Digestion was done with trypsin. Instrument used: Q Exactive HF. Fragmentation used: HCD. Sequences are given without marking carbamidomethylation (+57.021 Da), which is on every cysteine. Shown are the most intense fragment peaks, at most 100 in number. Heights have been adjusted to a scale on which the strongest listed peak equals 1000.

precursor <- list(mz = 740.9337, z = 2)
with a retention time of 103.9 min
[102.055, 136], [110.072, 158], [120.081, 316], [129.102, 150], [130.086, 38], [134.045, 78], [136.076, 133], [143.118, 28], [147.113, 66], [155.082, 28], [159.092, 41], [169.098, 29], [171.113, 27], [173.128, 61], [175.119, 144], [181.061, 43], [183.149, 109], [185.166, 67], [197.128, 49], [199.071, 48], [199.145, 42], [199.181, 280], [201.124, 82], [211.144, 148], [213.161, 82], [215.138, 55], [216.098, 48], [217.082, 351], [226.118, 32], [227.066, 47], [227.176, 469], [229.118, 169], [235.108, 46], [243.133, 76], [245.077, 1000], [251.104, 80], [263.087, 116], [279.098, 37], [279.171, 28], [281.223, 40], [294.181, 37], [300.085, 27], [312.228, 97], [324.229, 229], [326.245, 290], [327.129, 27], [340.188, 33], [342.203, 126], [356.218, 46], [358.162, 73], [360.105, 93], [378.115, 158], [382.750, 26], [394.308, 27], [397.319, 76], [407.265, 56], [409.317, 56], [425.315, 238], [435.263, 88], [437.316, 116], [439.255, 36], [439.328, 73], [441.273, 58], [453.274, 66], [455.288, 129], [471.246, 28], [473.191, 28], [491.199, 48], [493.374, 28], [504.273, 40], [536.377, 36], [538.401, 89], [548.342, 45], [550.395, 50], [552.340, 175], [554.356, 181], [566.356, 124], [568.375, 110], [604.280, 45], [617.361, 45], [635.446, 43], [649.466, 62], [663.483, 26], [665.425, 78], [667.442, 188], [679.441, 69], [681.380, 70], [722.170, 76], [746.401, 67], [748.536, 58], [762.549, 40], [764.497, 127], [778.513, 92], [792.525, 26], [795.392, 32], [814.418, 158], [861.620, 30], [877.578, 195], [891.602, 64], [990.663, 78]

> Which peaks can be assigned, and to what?
y2-H2O: 245.077
b2: 227.176
b3: 326.245
a2: 199.181
b4: 425.315
int. PLL: 324.229
b8: 877.578
b6: 667.442
int. PLLID: 552.340
y7: 814.418
y3: 378.115
Imm-E: 102.055
int. LLID: 455.288
b7: 764.497
int. VIE: 342.203
int. PLLI: 437.316
y2: 263.087
int. LVV: 312.228
y3-H2O: 360.105
b5: 538.401
b9: 990.663
y1: 134.045
a4: 397.319
int. IDE: 358.162
int. PLLIDE: 681.380
int. IEPL: 453.274
int. VVIE: 441.273
y4: 491.199
y5: 604.280
int. VIEP: 439.255
int. IEP: 340.188
y4-H2O: 473.191
int. LIDE: 471.246

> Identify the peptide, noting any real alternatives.
ILVVIEPLLIDED 99%

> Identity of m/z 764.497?
m/z: 764.497 | Ion: b7 | Description: the first 7 residues (ILVVIEP), charge 1+

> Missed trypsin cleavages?
None present.

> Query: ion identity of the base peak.
Peak m/z 245.077 -> y2-H2O: the last 2 residues (ED), charge 1+ after loss of water.

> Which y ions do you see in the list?
y1, y2, y3, y4, y5 and y7.